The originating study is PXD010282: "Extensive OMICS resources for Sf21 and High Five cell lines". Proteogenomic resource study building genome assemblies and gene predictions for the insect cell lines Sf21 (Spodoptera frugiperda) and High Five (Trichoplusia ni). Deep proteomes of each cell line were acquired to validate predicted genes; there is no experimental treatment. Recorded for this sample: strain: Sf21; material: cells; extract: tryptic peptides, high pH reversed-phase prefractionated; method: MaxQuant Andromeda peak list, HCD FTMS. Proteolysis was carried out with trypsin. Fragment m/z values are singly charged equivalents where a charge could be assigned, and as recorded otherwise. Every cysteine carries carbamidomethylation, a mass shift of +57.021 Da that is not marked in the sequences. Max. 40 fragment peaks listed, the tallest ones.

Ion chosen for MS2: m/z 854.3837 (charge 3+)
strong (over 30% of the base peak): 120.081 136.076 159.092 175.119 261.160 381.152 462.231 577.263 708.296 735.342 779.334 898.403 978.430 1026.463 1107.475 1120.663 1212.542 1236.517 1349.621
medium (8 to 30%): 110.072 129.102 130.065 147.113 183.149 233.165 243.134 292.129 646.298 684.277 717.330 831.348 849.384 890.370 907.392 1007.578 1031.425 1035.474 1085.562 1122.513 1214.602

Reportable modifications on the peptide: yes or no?
No.

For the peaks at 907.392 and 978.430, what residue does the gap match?
Taking the difference yields 71.038, in agreement with alanine (A), residue mass 71.037.

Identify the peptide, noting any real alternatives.
HAGDPVSAYQWLEEAQAMDTADR (prob. 0.99)

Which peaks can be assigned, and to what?
imm Y	136.076
imm W	159.092
b10+	1026.463
y1+	175.119
y7+	779.334
y11+	1236.517
y4+	462.231
b8+	735.342
b11+	1212.542
y6+	708.296
y9+	978.430
b9+	898.403
b4+	381.152
y10+	1107.475
b7-H2O+	646.298
y8+	907.392
b8-H2O+	717.330
y8-NH3+	890.370
imm H	110.072
int LE	243.134
int YQ	292.129